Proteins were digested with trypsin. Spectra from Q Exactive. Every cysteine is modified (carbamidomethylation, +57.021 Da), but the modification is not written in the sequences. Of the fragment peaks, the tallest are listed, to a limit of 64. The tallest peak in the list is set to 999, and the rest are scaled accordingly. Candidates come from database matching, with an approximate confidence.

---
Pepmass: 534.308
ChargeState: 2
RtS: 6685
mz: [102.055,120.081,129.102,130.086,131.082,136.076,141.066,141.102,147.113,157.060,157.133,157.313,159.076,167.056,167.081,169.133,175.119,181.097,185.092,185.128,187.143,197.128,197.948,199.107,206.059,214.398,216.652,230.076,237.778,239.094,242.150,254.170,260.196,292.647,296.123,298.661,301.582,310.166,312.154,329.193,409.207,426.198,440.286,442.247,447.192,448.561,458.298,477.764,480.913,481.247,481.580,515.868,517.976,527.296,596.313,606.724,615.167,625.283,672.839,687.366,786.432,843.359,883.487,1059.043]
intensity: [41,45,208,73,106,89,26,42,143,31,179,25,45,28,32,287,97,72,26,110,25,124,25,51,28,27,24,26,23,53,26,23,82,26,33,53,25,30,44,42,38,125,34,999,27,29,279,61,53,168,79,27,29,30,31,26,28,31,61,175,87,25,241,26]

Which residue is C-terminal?
That is lysine (K).

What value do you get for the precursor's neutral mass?
Computed: 1066.601 Da. Method: (m/z − 1.00728) × 2.

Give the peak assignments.
y1-H2O+ (129.102) | y1-NH3+ (130.086) | y1+ (147.113) | a2+ (157.133) | internal-PV-CO (169.133) | internal-PT-H2O (181.097) | b2+ (185.128) | internal-PV (197.128) | internal-PT (199.107) | internal-ND (230.076) | y2+ (260.196) | internal-PVND (426.198) | y4-H2O+ (440.286) | y8++ (442.247) | y4+ (458.298) | y9++ (477.764) | y6+ (687.366) | y7+ (786.432) | y8+ (883.487)

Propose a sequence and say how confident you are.
IAPVNDPTLK
Conf.: 99%

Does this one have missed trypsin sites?
It has none.